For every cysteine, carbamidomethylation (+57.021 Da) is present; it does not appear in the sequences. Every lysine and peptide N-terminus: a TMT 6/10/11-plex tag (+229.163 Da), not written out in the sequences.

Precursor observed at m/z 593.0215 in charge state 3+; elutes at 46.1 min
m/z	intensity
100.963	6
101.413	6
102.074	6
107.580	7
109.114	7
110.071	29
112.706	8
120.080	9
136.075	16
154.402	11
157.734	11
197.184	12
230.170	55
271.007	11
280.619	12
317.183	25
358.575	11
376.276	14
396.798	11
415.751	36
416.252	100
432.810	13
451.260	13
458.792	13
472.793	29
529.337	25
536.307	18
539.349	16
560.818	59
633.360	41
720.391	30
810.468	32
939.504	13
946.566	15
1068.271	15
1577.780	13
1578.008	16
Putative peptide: KEDLISPCK
Reliability: 99%
Precursor error: +0.2 ppm | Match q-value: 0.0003 | Source protein: Rho-associated protein kinase (ROCK1, A0ABI7WP36) | Residues: 1276-1284 | Taxon: Felis catus | Observed mass: 1776.043 Da | Residues whose order the peaks leave open: K1-D3
Ions assigned: intact tag = 230.170, y3^2 = 317.183, y1 = 376.276, b3^2 = 416.252, b4^2 = 472.793, b5^2 = 529.337, y2 = 536.307, y3 = 633.360, y4 = 720.391, y6 = 946.566

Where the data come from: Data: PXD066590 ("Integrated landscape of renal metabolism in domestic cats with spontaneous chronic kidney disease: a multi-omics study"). Sample from Felis catus. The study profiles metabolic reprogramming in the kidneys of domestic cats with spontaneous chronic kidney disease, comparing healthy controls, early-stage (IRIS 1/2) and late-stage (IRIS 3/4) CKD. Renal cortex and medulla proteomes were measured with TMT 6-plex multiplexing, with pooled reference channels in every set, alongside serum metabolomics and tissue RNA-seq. Conditions of this sample: material: kidney medulla. Proteins were cut into peptides with trypsin. Measurements were performed with Orbitrap Fusion Lumos as the instrument.